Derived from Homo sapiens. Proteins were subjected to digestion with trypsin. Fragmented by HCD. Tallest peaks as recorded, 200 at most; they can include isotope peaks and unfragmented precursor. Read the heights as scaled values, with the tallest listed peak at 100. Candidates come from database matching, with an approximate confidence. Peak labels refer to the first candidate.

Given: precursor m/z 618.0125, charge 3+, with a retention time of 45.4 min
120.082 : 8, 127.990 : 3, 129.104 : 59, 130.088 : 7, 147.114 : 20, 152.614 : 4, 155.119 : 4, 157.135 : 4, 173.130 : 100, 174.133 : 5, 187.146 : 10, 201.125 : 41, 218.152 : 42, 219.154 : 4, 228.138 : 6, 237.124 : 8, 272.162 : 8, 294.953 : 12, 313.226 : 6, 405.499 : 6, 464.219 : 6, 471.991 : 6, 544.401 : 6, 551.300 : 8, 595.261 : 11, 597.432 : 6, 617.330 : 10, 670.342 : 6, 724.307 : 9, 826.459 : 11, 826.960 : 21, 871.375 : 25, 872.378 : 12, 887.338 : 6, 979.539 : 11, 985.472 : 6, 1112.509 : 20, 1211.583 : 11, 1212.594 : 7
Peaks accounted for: 147.11 [y1+], 218.15 [y2+], 464.22 [y4+], 595.26 [y5+], 724.31 [y6+], 871.38 [y7+], 1112.51 [y9+], 1211.58 [y10+], 670.34 [y11++], 826.46 [y14++], 201.13 [b2+], 272.16 [b3+], 129.10 [y1-H2O+], 130.09 [y1-NH3+], 173.13 [a2+], 228.14 [VQ internal], 313.23 [ALK internal], 120.08 [Imm-F], 174.13 [a2+ M+1], 219.15 [y2+ M+1], 826.96 [y14++ M+1], 872.38 [y7+ M+1], 1212.59 [y10+ M+1]
What it could be:
1. TVALKKVQIFEMMDAK (prob. 99%)
Modifications: none
Intensity explained: 80%
Bond coverage: 11 of 15
Neutral mass: 1851.016 Da